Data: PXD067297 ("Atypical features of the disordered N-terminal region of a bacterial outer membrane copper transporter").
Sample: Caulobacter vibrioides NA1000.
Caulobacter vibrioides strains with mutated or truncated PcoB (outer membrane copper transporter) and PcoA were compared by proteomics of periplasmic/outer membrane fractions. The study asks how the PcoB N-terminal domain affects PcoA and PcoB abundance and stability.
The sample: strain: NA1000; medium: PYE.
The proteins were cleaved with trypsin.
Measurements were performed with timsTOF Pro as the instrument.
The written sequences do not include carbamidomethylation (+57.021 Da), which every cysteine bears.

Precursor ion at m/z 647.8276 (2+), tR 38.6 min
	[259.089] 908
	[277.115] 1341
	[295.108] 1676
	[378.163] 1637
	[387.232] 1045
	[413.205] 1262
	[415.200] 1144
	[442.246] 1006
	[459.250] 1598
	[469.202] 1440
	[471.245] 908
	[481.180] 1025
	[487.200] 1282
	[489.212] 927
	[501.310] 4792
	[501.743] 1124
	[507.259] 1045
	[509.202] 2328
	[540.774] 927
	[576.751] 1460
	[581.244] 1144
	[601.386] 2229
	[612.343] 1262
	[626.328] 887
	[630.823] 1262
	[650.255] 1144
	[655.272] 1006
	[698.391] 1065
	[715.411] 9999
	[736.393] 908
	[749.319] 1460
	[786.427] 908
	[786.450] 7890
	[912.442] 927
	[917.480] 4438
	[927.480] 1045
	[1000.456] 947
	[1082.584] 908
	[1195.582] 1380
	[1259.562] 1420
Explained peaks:
| m/z | ion |
|---|---|
| 501.310 | y(5) |
| 715.411 | y(7) |
| 786.450 | y(8) |
| 917.480 | y(9) |
| 459.250 | y(9) 2+ |
| 540.774 | y(10) 2+ |
| 1195.582 | y(11) |
| 378.163 | b(3) |
| 509.202 | b(4) |
| 295.108 | internal YM |
Sequence: VDYMADVAGVVR (very high)
Modified residues: none; Elemental formula: C56H91N15O18S; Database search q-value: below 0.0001; Protein: Porin (CCNA_02982, A0A0H3CBY4); Location: 35-46; Measured neutral mass: 1293.641 Da; Stretches of unproven order: D6-V7, A8-R12